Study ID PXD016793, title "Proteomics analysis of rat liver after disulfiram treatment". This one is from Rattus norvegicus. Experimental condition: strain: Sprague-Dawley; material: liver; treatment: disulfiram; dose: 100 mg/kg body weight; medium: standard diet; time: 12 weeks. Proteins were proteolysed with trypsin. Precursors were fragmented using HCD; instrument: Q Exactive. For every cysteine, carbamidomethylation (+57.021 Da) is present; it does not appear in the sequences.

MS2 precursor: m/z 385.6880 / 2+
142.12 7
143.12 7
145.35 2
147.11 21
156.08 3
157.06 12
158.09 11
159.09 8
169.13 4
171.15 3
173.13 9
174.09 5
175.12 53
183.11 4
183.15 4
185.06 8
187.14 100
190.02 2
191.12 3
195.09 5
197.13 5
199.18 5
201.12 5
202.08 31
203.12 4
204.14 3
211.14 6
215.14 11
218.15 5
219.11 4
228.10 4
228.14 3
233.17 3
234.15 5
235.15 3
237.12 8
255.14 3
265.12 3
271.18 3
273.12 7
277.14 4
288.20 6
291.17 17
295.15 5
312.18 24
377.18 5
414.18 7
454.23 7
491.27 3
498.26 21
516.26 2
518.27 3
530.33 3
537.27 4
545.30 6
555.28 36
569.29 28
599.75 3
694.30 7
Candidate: NSAYTSK (0.80)
Explained peaks: 147.11 -> y1 | 174.09 -> a2 | 185.06 -> b2-NH3 | 202.08 -> b2 | 234.15 -> y2 | 273.12 -> b3 | 377.18 -> prec-NH3^2 | 498.26 -> y4 | 569.29 -> y5